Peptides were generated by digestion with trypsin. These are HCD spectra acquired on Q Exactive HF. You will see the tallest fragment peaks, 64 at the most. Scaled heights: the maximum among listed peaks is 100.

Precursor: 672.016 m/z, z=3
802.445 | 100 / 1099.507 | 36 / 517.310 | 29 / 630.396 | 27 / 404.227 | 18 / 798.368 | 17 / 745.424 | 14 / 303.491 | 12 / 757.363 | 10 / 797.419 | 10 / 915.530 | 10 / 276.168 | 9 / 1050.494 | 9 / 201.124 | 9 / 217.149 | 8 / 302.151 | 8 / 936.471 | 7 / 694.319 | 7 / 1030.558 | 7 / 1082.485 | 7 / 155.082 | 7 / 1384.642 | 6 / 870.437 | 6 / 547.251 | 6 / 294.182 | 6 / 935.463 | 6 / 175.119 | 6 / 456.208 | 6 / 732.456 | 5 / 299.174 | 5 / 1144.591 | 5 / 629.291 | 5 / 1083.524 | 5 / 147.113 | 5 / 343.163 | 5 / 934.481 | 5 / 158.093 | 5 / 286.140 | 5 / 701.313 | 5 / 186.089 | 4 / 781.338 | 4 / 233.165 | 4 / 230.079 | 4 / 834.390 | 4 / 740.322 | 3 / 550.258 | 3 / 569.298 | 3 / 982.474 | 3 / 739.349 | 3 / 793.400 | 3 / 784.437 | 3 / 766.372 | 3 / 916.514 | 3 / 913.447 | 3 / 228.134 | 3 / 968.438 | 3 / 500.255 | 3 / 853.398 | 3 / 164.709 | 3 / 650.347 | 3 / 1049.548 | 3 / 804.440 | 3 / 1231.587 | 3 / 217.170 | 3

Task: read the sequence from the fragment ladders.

The precursor's neutral mass is 2013.026 Da, given m/z 672.016 and charge 3+.

We read the y series from the C-terminus, starting from water plus a proton (19.018):
y1 175.119: +156.101 = R
y2 276.168: +101.049 = T
y3 404.227: +128.059 = Q
y4 517.310: +113.083 = L/I
y5 630.396: +113.086 = L/I
y6 745.424: +115.028 = D
y7 802.445: +57.021 = G
y8 915.530: +113.085 = L/I
y9 1030.558: +115.028 = D
y10 1144.591: +114.033 = N
From the last y ion up to MH+: 869.44 = a gap of unknown composition

b series, reading in from the N-terminus, initial value a proton (1.007):
b2 155.082: +154.075 = a gap that could be G + P
b3 302.151: +147.069 = F
b5 500.255: +198.104 = a gap that could be P + T
b6 629.291: +129.036 = E
b8 870.437: +241.146 = a gap that could be L/I + Q
b10 1099.507: +229.070 = a gap that could be D + N
b ion 1384.642: +285.135 = a gap that could be E + R, or V + W

Result: [154.075 Da]F[198.104 Da]E[241.146 Da]NDLGDLLQTR, incomplete where a mass is shown. Leu and Ile weigh the same, so both are written L.

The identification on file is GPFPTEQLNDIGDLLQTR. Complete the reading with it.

Gap 154.075 -> GP (154.074)
Gap 198.104 -> PT (198.100)
Gap 241.146 -> QL (241.143)
Whole peptide: calculated 2013.017 Da, measured 2013.026.

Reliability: 99%
Annotation: 175.119 = y1, 276.168 = y2, 404.227 = y3, 517.310 = y4, 630.396 = y5, 745.424 = y6, 802.445 = y7, 915.530 = y8, 1030.558 = y9, 1144.591 = y10, 155.082 = b2, 302.151 = b3, 500.255 = b5, 629.291 = b6, 870.437 = b8, 1099.507 = b10, 1384.642 = b13, 158.093 = y1-17, 784.437 = y7-18, 739.349 = b7-18, 740.322 = b7-17, 1082.485 = b10-17, 228.134 = int LN, 230.079 = int ND, 286.140 = int DIG, 343.163 = int LND, 456.208 = int PTEQ, 569.298 = int PTEQL